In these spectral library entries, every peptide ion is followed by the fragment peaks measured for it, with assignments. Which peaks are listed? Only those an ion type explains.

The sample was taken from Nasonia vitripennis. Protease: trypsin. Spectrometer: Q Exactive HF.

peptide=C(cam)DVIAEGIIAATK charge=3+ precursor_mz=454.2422
<peaks>
102.055 ... 51.0 = imm(E)
129.102 ... 73.0 = y1-H2O
130.086 ... 23.1 = y1-NH3
147.112 ... 38.8 = y1
187.107 ... 60.7 = y4-NH3++
248.160 ... 31.9 = y2
252.162 ... 13.1 = y5++
276.063 ... 24.1 = b2
319.196 ... 29.6 = y3
375.133 ... 69.3 = b3
390.235 ... 64.5 = y4
488.215 ... 22.9 = b4
503.318 ... 100.0 = y5
534.809 ... 11.4 = y11-NH3++
559.251 ... 19.9 = b5
673.424 ... 25.9 = y7
745.313 ... 14.1 = b7
</peaks>
Estimated confidence: confident

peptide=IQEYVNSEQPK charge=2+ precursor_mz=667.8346
<peaks>
129.102 ... 100.0 = y1-H2O
136.075 ... 46.8 = imm(Y)
147.112 ... 13.9 = y1
225.122 ... 11.8 = b2-NH3
242.149 ... 46.5 = b2
244.165 ... 17.1 = y2
371.187 ... 9.1 = b3
702.343 ... 16.8 = y6
801.402 ... 12.6 = y7
946.458 ... 36.9 = y8-H2O
964.470 ... 18.1 = y8
1093.514 ... 54.8 = y9
</peaks>
Estimated confidence: confident